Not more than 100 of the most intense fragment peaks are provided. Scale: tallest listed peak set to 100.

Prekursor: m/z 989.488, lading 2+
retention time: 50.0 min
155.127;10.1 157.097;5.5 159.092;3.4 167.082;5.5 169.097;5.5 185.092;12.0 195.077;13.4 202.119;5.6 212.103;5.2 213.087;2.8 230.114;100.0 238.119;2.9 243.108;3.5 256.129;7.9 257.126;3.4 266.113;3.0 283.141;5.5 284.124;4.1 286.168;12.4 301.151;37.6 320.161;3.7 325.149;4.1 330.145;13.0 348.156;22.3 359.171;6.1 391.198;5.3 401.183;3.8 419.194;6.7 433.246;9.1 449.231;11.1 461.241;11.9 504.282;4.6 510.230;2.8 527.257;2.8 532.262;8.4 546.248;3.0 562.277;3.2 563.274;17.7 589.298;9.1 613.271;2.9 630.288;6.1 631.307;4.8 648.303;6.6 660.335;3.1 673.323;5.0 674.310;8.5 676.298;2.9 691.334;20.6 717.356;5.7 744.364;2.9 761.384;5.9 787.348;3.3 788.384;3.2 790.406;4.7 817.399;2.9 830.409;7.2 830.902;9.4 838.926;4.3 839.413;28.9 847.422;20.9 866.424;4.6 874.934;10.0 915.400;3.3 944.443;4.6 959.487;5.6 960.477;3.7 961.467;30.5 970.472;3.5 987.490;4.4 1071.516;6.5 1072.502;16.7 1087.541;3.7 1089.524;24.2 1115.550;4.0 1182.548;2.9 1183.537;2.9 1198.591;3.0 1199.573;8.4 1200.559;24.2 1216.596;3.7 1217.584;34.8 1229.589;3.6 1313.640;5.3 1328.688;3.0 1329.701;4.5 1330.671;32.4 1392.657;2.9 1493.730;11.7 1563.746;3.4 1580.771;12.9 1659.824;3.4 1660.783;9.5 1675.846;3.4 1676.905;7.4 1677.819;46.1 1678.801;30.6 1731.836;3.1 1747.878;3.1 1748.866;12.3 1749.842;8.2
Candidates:
#1 TQAPSYLQQNGVQNYMK[Label:13C(6)15N(2)] (99%)
PTMs: a heavy SILAC label on K17 | Calculated mass: 1976.9506 Da | Backbone bonds with an ion: 15 of 16 | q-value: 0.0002 | Taxon: Homo sapiens | Precursor neutral mass: 1976.961 Da
Labelled peaks: 230.114 (b2) | 1677.819 (y14) | 301.151 (b3) | 1217.584 (y10) | 1330.671 (y11) | 961.467 (y8) | 839.413 (y14^2+) | 1200.559 (y10-17) | 1089.524 (y9) | 348.156 (internal PSY) | 847.422 (y7) | 691.334 (y5) | 563.274 (y4) | 1072.502 (y9-17) | 330.145 (internal PSY-18) | 1580.771 (y13) | 286.168 (y2) | 1748.866 (y15) | 185.092 (internal PS) | 461.241 (internal PSYL) | 1493.730 (y12) | 449.231 (y3) | 155.127 (y1) | 874.934 (y15^2+) | 1660.783 (y14-17) | 830.902 (y14-17^2+) | 589.298 (internal PSYLQ) | 674.310 (y5-17) | 256.129 (internal APS) | 419.194 (internal APSY) | 648.303 (b6) | 630.288 (b6-18) | 761.384 (b7) | 717.356 (internal PSYLQQ) | 202.119 (a2) | 167.082 (internal PS-18) | 283.141 (b3-18) | 157.097 (internal GV) | 169.097 (internal AP) | 1313.640 (y11-17) | 212.103 (b2-18) | 790.406 (y6) | 944.443 (y8-17) | 866.424 (y15-17^2+) | 284.124 (b3-17) | 243.108 (internal QN) | 257.126 (internal QQ) | 1563.746 (y13-17) | 1731.836 (y15-17) | 546.248 (y4-17) | 238.119 (internal APS-18) | 744.364 (b7-17) | 213.087 (b2-17)

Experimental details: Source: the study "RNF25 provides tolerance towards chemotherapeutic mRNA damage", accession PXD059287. Source species: Homo sapiens. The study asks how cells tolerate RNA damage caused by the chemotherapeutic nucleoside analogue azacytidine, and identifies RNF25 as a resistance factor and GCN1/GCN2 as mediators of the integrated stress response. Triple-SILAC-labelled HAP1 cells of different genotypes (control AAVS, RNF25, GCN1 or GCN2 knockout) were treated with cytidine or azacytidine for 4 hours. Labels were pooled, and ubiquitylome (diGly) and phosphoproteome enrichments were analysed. Proteins were subjected to digestion with trypsin. The fragmentation method was HCD, and the measurements were made on Q Exactive Plus.